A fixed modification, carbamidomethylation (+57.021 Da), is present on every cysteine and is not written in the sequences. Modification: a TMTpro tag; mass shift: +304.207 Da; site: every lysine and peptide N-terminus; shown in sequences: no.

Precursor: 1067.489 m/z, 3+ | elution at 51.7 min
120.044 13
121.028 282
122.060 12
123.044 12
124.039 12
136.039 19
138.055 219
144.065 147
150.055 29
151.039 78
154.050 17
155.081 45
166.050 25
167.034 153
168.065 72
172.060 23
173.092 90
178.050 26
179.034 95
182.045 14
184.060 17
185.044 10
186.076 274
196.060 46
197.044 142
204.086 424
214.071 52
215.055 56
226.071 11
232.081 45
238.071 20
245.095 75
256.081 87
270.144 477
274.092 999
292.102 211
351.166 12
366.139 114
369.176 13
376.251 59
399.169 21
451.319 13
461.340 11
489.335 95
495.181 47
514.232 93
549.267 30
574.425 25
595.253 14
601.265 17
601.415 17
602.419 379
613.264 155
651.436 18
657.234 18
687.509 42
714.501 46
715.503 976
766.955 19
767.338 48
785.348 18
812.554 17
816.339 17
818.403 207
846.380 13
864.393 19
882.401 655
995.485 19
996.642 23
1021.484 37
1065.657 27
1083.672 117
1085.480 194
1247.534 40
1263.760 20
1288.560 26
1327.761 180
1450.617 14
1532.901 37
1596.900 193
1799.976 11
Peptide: ALLIPPSSPM(ox)PGP and O-linked sugar of composition HexNAc2Hex2NeuAc3 (+1603.551 Da), position not fixed by the fragments (highly likely)
Observed mass: 3199.445 Da
Fragment annotation:
138.06 → oxonium HexNAc fragment
144.07 → oxonium HexNAc fragment
155.08 → y2-H2O
168.07 → oxonium HexNAc-2H2O
173.09 → y2
186.08 → oxonium HexNAc-H2O
204.09 → oxonium HexNAc
245.10 → internal PM(ox)
270.14 → y3
274.09 → oxonium NeuAc-H2O
292.10 → oxonium NeuAc
366.14 → oxonium HexHexNAc
369.18 → internal PPSS
376.25 → b1
399.17 → y4-H2O
461.34 → a2
489.34 → b2
514.23 → y5
574.43 → a3
601.27 → y6
602.42 → b3
613.26 → internal PPSSPM(ox)
657.23 → oxonium HexHexNAcNeuAc
687.51 → a4
715.50 → b4
767.34 → y8-H2O
785.35 → y8
812.55 → b5
818.40 → y9-CH4SO
864.39 → y9-H2O
882.40 → y9
995.49 → y10
996.64 → b7
1065.66 → b8-H2O
1083.67 → b8
1263.76 → b10-CH4SO
1327.76 → b10
1596.90 → Y0
1799.98 → Y1

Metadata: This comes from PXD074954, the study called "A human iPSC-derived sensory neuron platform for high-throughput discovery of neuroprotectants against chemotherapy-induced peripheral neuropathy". Sample organism: Homo sapiens. Protein digestion was performed with trypsin. How were the spectra acquired? On Orbitrap Ascend, using HCD.